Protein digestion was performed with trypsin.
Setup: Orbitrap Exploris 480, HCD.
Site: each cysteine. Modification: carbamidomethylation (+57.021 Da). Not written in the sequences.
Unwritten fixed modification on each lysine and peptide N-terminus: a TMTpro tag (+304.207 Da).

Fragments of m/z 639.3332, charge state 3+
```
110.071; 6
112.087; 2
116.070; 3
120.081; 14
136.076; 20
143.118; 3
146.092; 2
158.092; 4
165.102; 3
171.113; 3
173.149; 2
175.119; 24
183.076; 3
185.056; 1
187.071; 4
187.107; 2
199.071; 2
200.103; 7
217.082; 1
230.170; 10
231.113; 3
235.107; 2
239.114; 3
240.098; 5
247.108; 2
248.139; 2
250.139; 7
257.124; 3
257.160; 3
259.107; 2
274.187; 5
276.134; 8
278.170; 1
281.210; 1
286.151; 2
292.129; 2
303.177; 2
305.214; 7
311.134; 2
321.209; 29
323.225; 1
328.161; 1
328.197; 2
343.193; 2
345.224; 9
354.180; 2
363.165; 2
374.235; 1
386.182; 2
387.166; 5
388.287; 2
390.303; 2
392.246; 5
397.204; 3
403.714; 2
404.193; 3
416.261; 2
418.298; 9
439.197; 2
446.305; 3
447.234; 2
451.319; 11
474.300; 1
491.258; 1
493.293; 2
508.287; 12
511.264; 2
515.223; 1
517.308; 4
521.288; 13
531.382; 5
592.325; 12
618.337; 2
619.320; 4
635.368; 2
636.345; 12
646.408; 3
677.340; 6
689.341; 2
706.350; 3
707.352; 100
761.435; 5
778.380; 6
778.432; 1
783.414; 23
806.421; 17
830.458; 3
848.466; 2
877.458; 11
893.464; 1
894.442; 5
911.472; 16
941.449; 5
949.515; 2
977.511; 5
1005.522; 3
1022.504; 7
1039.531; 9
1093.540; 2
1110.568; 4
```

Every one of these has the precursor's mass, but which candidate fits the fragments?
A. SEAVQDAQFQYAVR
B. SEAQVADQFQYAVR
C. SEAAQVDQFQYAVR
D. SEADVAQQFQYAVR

Answer: D
Totals of matched b and y ions: 11 for A, 11 for B, 11 for C and 16 for D.

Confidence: 0.99
Peak assignments: 112.087 is imm(R-NH3); 120.081 is imm(F); 136.076 is imm(Y); 143.118 is int. VA-CO; 158.092 is y1-NH3; 171.113 is int. VA; 175.119 is y1; 187.071 is int. AD; 200.103 is int. AQ; 235.107 is int. YA; 248.139 is int. QF-CO; 257.124 is int. QQ; 257.160 is y2-NH3; 274.187 is y2; 276.134 is int. QF; 292.129 is int. QY; 305.214 is cleaved tag; 328.161 is int. AQQ; 328.197 is y3-NH3; 345.224 is y3; 363.165 is int. QYA; 392.246 is b1; 404.193 is int. QQF; 439.197 is int. FQY; 491.258 is y4-NH3; 493.293 is a2; 508.287 is y4; 521.288 is b2; 592.325 is b3; 619.320 is y5-NH3; 636.345 is y5; 689.341 is b4-H2O; 707.352 is b4; 783.414 is y6; 806.421 is b5; 877.458 is b6; 894.442 is y7-NH3; 911.472 is y7; 1005.522 is b7; 1022.504 is y8-NH3; 1039.531 is y8; 1093.540 is y9-NH3; 1110.568 is y9